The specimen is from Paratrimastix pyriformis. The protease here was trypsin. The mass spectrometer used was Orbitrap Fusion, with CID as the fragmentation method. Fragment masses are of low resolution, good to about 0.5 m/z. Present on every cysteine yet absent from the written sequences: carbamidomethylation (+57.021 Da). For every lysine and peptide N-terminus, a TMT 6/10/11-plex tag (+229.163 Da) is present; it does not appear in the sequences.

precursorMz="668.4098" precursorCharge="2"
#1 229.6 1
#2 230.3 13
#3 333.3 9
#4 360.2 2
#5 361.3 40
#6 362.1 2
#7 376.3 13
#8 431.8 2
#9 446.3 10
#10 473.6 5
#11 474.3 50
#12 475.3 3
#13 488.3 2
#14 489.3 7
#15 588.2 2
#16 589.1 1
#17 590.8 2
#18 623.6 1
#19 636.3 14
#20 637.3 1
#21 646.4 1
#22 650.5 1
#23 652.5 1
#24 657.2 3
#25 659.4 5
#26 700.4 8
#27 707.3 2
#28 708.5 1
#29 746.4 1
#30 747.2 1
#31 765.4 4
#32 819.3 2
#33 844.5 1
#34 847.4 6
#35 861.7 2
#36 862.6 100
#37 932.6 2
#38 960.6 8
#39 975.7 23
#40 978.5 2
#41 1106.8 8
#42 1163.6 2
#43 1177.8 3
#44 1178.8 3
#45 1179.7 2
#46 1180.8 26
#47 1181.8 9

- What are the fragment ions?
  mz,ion
333.3,a1
361.3,b1
362.1,b1 13C
376.3,y1
446.3,a2
474.3,b2
475.3,b2 13C
489.3,y2
636.3,y3
637.3,y3 13C
659.4,precursor-H2O++
700.4,b4
765.4,y4
847.4,b5
862.6,y5
960.6,b6
975.7,y6

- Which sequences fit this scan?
  MLPEFLK
Confidence: high, 99%

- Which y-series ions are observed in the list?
  y1, y2, y3, y4, y5 and y6.